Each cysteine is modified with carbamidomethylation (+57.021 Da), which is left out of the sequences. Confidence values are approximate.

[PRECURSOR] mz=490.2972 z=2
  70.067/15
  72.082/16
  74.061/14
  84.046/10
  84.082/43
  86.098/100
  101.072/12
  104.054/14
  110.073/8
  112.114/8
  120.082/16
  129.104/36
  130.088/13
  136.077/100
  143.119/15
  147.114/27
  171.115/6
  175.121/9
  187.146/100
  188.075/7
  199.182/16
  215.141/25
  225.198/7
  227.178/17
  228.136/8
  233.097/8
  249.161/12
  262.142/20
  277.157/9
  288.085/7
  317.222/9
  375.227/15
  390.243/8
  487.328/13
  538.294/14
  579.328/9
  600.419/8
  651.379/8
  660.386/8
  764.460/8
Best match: LSKLYN(+0.98)IK
Conf.: fairly confident, 95%
Other candidates: none in contention
Formula: C46H78N10O13 | Monoisotopic mass: 978.5750 Da | Precursor error: +5.0 ppm | Share of listed intensity explained: 46% | Bonds covered: 5 of 7 | Neutral mass: 978.580 Da | Residues the ladder does not order: L1-S2, N6-I7
What each peak is: imm. K-NH3 84.082, imm. L/I 86.098, y1-H2O 129.104, y1-NH3 130.088, imm. Y 136.077, y1 147.114, y3 375.227, y6^2 390.243, y4 538.294, y5 651.379

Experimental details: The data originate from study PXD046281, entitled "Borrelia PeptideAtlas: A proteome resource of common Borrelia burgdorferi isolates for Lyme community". The material is from Borreliella burgdorferi. Sample details: strain: B31; time: stationary phase; method: Q Exactive.